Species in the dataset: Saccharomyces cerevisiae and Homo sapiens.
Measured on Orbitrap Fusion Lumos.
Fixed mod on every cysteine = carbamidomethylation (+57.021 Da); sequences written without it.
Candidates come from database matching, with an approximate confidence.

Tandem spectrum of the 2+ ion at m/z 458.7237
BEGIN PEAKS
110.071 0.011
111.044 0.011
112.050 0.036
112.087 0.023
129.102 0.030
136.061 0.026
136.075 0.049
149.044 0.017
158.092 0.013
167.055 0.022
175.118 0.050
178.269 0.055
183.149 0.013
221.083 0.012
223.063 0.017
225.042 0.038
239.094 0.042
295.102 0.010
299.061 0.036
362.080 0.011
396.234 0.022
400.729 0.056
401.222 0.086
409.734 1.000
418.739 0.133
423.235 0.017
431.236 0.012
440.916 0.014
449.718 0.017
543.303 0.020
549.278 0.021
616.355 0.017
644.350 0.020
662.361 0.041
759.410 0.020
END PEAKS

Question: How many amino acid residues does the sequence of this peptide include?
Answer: It has 7 residues.

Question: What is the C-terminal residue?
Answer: R = arginine.

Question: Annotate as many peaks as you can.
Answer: 409.73 p-H3PO4++; 175.12 y1; 239.09 b4-NH3++; 662.36 y6-H3PO4; 112.09 imm R-NH3; 396.23 b4-H3PO4; 549.28 y5-H3PO4; 543.30 b5-H3PO4; 644.35 b6-H3PO4; 423.24 y3; 449.72 p-H2O++; 158.09 y1-NH3

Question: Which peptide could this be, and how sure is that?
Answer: RLGS(ph)FTR [0.98]

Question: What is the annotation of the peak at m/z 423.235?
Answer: Identity of m/z 423.235: y3 - the last 3 residues (FTR), charge 1+.

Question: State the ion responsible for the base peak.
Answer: Identity of m/z 409.734: p-H3PO4++ - the whole peptide after loss of phosphoric acid.